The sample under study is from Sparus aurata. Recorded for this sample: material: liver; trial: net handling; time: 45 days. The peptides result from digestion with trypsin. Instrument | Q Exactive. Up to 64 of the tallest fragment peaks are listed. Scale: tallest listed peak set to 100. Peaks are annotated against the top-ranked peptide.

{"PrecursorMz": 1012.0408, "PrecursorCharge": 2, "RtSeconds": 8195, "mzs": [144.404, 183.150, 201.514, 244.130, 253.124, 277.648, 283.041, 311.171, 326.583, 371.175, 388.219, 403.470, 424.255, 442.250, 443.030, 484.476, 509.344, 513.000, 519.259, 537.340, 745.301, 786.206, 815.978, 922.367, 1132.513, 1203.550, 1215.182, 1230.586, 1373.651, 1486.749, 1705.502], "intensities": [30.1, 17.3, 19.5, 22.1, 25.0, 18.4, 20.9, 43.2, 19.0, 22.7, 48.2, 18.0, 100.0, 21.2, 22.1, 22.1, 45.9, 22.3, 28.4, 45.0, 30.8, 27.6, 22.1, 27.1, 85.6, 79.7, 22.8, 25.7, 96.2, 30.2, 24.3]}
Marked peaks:
| m/z | ion |
|---|---|
| 424.26 | b4 |
| 1373.65 | y13 |
| 1132.51 | y10 |
| 1203.55 | y11 |
| 388.22 | y4 |
| 509.34 | a5 |
| 537.34 | b5 |
| 311.17 | int. PVN |
| 745.30 | int. PLC[+57.0215]ENM |
| 1486.75 | y14 |
| 519.26 | y5 |
| 922.37 | y8 |
| 371.18 | int. PLC[+57.0215] |
| 183.15 | a2 |
Candidate: LPVNIIGLAPLC[+57.0215]ENMPSGK
Reliability: fairly confident
Elemental formula: C89H151N23O26S2
Mass error: +1.4 ppm
Backbone bonds with an ion: 8 of 18
Protein: Cytosol aminopeptidase (LAP3, A0A671YJU8)
Precursor neutral mass: 2022.067 Da
Order not fixed by the main ion series: L1-N4, G7-L8, P10-L11, C12-N14, P16-K19